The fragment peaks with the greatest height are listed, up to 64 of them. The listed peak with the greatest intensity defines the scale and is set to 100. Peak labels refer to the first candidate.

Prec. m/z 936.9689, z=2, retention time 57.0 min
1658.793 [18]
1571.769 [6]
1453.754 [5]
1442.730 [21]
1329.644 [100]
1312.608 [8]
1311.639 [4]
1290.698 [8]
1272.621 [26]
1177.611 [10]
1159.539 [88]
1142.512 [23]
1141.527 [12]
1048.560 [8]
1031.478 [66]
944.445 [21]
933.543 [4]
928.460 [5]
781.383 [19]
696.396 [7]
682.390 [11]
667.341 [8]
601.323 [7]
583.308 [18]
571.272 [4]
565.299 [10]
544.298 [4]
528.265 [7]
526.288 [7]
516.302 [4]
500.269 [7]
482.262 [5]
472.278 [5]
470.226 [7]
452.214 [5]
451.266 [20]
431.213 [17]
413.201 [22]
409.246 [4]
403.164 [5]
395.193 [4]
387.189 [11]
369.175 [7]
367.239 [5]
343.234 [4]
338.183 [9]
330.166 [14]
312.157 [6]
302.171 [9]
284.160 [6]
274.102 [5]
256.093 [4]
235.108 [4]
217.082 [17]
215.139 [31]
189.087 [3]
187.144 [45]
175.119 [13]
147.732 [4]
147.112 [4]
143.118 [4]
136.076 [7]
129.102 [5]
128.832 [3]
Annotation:
- Y immonium, 136.076
- y1, 175.119
- a2, 187.144
- int. SE-CO, 189.087
- b2, 215.139
- int. SE, 217.082
- b3-H2O, 284.160
- b3, 302.171
- int. ISE-H2O, 312.157
- int. ISE, 330.166
- y2, 338.183
- int. SELG, 387.189
- b4-H2O, 413.201
- b4, 431.213
- y3, 451.266
- a5, 516.302
- b5-H2O, 526.288
- b5, 544.298
- y9-H2O^2+, 571.272
- b6-H2O, 583.308
- b6, 601.323
- y5, 667.341
- b7-H2O, 696.396
- y6, 781.383
- precursor-NH3^2+, 928.460
- y7, 944.445
- y8, 1031.478
- y9-H2O, 1141.527
- y9-NH3, 1142.512
- y9, 1159.539
- y10, 1272.621
- y11-H2O, 1311.639
- y11-NH3, 1312.608
- y11, 1329.644
- y12, 1442.730
- y13, 1571.769
- y14, 1658.793
Sequence: TISELGIQSYNTDLYR
Estimated probability: 0.99
Modified residues: none
Molecular formula: C82H129N21O29
Monoisotopic mass: 1871.9265 Da
Precursor error: -1.7 ppm
Explained intensity: 82%
Bond coverage: 13 of 15
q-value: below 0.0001

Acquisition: This one is from Maribacter sp. MAR_2009_72. The digestion used trypsin. Fragmentation was carried out by HCD, with Q Exactive HF as the instrument.